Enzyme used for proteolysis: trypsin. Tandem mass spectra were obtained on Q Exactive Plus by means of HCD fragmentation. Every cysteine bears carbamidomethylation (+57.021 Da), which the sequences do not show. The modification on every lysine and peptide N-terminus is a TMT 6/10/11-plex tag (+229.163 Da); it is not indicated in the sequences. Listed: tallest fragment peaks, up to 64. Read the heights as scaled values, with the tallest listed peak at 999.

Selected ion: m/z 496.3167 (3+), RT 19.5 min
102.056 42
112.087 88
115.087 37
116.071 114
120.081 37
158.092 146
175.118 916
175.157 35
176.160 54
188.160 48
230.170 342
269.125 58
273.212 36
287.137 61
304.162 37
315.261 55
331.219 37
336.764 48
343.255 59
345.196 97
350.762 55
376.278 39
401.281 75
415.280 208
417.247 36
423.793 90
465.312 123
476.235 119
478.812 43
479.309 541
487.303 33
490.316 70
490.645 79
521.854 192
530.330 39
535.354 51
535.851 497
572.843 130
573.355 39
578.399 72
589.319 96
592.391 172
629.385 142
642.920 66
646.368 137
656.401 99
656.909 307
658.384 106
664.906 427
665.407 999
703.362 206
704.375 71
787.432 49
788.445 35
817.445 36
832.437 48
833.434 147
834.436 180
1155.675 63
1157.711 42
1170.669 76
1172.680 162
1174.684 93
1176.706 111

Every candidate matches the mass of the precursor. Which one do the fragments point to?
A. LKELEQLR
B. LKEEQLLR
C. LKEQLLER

Result: C, LKEQLLER. Matched b and y fragment ions: 8 for A, 9 for B and 14 for C.

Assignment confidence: near certain, 99%
Identified fragments:
175.12,y1 +R
304.16,y2 +E
417.25,y3 +L
530.33,y4 +L
658.38,y5 +Q
787.43,y6 +E
572.84,y7^2 +K
343.26,b1 +L
350.76,b2^2 +K
415.28,b3^2 +E
479.31,b4^2 +Q
535.85,b5^2 +L
592.39,b6^2 +L
656.91,b7^2 +E
158.09,y1-NH3
287.14,y2-NH3
315.26,a1
490.32,prec-H2O^3
490.65,prec-NH3^3
487.30,internal KE
102.06,imm(E)
112.09,imm(R-NH3)
230.17,cleaved tag